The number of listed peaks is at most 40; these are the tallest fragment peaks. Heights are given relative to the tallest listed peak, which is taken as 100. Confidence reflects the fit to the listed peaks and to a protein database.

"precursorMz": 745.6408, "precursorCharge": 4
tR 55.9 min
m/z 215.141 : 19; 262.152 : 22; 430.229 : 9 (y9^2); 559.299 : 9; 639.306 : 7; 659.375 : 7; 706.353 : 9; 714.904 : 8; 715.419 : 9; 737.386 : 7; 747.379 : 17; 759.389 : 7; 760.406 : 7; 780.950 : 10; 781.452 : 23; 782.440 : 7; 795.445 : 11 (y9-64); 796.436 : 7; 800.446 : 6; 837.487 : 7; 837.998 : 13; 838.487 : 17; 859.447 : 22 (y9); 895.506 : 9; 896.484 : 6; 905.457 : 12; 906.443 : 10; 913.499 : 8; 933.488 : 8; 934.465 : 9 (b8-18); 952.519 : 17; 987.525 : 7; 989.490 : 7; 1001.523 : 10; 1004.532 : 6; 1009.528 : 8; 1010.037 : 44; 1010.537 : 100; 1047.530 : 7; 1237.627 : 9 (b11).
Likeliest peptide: DVNLRPEQLGDIC[Carbamidomethyl]VGNVLQPGAGAIM[Oxidation]AR (prob. 0.60)
Precursor neutral mass: 2978.534 Da

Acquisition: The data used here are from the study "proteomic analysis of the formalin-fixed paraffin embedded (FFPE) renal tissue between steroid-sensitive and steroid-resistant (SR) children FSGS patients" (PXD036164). The sample material stems from Homo sapiens. FFPE sections deparaffinized (xylene, ethanol series), lysed/reduced/alkylated at 99°C, trypsin digested, C18 desalted; EASY-nLC 1200 C18 75 min gradient on Q Exactive HF-X, DDA, HCD. Sample details: material: kidney biopsy, formalin-fixed paraffin-embedded; clinical group: focal segmental glomerulosclerosis (children). Digestion protease: trypsin. Fragmentation was done with HCD.